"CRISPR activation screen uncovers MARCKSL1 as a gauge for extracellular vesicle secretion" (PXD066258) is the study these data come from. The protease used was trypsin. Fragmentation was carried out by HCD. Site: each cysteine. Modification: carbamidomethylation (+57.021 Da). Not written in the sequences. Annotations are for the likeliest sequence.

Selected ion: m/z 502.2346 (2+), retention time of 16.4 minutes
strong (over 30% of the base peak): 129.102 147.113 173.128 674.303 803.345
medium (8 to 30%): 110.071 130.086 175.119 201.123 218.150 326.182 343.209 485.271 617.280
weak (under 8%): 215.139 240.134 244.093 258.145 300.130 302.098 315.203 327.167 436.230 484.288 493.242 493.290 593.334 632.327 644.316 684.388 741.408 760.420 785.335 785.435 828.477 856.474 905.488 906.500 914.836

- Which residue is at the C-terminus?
  R (arginine).

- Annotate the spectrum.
  175.119 y1
343.209 y3
617.280 y6
674.303 y7
803.345 y8
201.123 b2
326.182 y3-NH3
785.335 y8-H2O
173.128 a2
244.093 int. EGG

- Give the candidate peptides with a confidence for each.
  SLEGGGCPAR
Estimated probability: 0.99

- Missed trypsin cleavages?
  Missed sites: 0.

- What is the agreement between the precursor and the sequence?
  The calculated m/z comes out at 502.2349, for an error of -0.6 ppm.

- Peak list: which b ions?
  b2.

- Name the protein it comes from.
  FH1/FH2 domain-containing protein 1 (FHOD1, Q9Y613), residues 367 to 376.